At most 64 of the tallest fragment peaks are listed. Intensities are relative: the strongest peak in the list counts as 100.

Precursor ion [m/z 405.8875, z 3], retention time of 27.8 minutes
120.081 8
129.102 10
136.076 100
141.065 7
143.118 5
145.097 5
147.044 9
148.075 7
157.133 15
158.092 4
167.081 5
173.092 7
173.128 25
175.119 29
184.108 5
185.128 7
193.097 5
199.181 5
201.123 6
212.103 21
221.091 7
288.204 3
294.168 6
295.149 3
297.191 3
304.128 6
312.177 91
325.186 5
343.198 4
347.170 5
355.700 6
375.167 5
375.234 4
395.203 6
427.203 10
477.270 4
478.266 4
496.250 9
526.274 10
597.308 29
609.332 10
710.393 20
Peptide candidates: {"YGTAILAVDHR": 0.99}
Mods: none; Theoretical neutral mass: 1214.6408 Da; Precursor error: -0.1 ppm; Matched intensity: 69%; Bonds covered: 7 of 10; Protein: Quinone oxidoreductase-like protein 2 (Cryzl2, Q3UNZ8); Specificity: one end was not made by the enzyme
Explained peaks: 136.08: Imm-Y | 145.10: internal-TA-CO | 157.13: internal-AI-CO | 158.09: y1-NH3 | 173.09: internal-TA | 175.12: y1 | 185.13: internal-AI | 193.10: a2 | 221.09: b2 | 294.17: y2-H2O | 295.15: y2-NH3 | 304.13: b3-H2O | 312.18: y2 | 343.20: internal-GTAI | 355.70: y6^2 | 375.17: b4-H2O | 427.20: y3 | 526.27: y4 | 597.31: y5 | 710.39: y6

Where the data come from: The sample was prepared from Mus musculus. Sample conditions: material: kidney mitochondrial membranes; genotype: wild type; health: healthy; time: age 4-5 weeks. The proteins were cleaved with trypsin. Mass spectrometer: Q Exactive HF. Fragmentation method: HCD.